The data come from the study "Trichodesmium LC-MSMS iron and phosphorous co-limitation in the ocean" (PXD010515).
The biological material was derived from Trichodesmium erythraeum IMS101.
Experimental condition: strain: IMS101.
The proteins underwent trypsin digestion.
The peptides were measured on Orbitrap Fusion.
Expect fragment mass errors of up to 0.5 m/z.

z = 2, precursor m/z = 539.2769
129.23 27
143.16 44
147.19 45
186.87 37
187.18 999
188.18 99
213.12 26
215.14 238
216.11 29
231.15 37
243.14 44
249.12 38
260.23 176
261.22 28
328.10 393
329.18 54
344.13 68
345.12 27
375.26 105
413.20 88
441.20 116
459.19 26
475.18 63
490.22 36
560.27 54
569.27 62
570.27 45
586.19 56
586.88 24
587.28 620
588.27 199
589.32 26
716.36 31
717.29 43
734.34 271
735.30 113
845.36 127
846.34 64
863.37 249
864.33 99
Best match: TLEFPDDLK (confidence 99%)
Mods: none
Molecular formula: C49H76N10O17
Theoretical neutral mass: 1076.5390 Da
Mass error: +0.2 ppm
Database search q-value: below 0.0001
Neutral mass: 1076.539 Da
Order taken from the database: T1-L2
Marked peaks:
147.19: y1
260.23: y2
375.26: y3
490.22: y4
587.28: y5
734.34: y6
863.37: y7
215.14: b2
344.13: b3
243.14: y2-NH3
569.27: y5-H2O
716.36: y6-H2O
717.29: y6-NH3
845.36: y7-H2O
187.18: a2
560.27: a5
735.30: y6 iso1
864.33: y7 iso1